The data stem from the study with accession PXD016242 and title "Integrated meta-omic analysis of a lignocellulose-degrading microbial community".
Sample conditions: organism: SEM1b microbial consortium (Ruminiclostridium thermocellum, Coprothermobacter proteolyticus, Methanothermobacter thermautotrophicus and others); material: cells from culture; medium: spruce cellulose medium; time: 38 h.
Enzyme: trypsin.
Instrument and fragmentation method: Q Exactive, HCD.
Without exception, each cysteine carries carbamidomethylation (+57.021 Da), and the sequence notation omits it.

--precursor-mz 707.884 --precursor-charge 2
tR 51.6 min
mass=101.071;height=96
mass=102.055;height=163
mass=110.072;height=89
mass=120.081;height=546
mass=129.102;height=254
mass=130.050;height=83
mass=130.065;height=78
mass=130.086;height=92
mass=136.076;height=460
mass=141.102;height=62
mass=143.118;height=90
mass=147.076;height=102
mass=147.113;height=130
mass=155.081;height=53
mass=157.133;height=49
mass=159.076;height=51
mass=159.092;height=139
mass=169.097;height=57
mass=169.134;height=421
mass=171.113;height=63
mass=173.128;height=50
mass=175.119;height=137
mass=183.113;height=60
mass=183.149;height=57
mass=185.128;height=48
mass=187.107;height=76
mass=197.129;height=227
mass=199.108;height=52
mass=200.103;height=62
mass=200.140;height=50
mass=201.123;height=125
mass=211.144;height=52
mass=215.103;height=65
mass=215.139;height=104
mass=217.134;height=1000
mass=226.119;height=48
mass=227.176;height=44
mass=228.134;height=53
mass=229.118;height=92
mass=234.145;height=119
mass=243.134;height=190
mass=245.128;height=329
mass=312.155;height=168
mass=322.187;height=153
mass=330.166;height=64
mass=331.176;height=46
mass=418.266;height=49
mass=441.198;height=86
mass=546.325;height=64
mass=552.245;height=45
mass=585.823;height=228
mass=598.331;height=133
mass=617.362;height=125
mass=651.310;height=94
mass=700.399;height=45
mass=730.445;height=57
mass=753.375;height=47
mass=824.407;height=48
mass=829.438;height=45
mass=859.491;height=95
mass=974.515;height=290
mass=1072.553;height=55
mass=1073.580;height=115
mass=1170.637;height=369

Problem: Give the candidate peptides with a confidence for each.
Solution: PFPVDELAQALSK (0.99)

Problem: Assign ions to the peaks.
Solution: 147.113 = y1, 234.145 = y2, 418.266 = y4, 546.325 = y5, 617.362 = y6, 730.445 = y7, 859.491 = y8, 974.515 = y9, 1073.580 = y10, 1170.637 = y11, 585.823 = y11(2+), 245.128 = b2, 129.102 = y1-18, 130.086 = y1-17, 217.134 = a2, 157.133 = internal-LA-28, 169.134 = internal-PV-28, 173.128 = internal-LS-28, 183.113 = internal-LS-18, 185.128 = internal-LA, 187.107 = internal-VD-28, 197.129 = internal-PV, 200.103 = internal-AQ, 201.123 = internal-LS, 215.103 = internal-VD, 215.139 = internal-EL-28, 243.134 = internal-EL, 312.155 = internal-PVD, 441.198 = internal-PVDE, 101.071 = immonium Q, 102.055 = immonium E, 120.081 = immonium F

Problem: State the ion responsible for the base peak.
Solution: At m/z 217.134 the ion is a2, which denotes the first 2 residues (PF), charge 1+, minus CO.

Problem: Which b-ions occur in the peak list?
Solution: b2.